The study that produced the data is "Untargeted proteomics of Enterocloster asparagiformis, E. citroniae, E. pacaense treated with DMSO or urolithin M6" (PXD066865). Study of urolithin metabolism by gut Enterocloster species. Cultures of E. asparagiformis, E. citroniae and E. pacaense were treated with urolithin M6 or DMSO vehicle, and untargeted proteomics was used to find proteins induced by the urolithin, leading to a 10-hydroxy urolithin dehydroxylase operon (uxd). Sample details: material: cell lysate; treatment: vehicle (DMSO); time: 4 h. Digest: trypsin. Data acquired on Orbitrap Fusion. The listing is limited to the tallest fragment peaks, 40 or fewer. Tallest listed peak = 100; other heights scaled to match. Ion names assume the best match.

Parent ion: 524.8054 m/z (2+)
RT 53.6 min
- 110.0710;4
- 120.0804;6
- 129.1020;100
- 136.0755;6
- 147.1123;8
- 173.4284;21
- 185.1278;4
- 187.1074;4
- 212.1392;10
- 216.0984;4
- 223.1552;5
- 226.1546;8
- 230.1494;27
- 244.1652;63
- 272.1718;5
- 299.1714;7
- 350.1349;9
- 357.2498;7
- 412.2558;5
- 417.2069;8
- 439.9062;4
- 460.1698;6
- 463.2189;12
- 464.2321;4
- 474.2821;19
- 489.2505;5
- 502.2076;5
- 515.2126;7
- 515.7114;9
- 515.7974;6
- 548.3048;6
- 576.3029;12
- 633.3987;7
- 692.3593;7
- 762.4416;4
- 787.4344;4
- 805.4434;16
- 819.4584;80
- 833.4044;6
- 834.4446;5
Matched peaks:
147.1123,y1
244.1652,y2
357.2498,y3
633.3987,y5
762.4416,y6
819.4584,y7
474.2821,y8^2
230.1494,b2
692.3593,b6
805.4434,b7
129.1020,y1-18
226.1546,y2-18
212.1392,b2-18
787.4344,b7-18
515.7974,parent-18^2
350.1349,internal-GEY
463.2189,internal-GEYL
136.0755,imm. Y
Likeliest peptide: TKGEYLLPK
Est. probability: 0.99
Mods: none
Chemical formula: C49H81N11O14
Explained intensity: 73%
Neutral mass: 1047.596 Da
Order not fixed by the main ion series: Y5-L6